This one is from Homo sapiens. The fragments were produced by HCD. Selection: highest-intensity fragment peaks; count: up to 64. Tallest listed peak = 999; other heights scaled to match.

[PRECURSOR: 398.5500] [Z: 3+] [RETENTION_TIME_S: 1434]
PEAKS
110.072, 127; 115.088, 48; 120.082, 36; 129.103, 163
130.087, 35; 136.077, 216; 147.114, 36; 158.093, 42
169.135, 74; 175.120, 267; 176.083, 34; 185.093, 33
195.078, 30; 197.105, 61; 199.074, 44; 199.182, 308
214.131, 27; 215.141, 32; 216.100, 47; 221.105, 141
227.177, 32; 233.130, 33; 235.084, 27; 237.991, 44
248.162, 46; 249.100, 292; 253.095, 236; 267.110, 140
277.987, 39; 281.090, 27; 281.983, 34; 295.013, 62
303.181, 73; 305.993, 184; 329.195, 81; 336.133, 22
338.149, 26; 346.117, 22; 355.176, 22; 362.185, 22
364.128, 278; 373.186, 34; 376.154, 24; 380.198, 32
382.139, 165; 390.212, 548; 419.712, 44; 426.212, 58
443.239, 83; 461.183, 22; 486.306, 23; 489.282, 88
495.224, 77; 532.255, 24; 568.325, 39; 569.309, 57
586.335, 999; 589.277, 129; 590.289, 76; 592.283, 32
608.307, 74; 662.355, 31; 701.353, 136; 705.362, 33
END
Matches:
1) LIEHDPVSQR 99%
Mods: none
Theoretical neutral mass: 1192.6200 Da
Explained intensity: 64%
Interpreted peaks: immonium H (110.072) | y1-NH3 (158.093) | y1 (175.120) | a2 (199.182) | int(SQ) (216.100) | b2 (227.177) | int(EH-H2O) (249.100) | int(HD) (253.095) | int(EH) (267.110) | y2 (303.181) | int(IEH-H2O) (362.185) | int(EHD-H2O) (364.128) | y3-NH3 (373.186) | int(IEH) (380.198) | int(EHD) (382.139) | y3 (390.212) | y7^2 (419.712) | y4 (489.282) | int(IEHD) (495.224) | y5-H2O (568.325) | y5-NH3 (569.309) | y5 (586.335) | b5 (608.307) | b6 (705.362)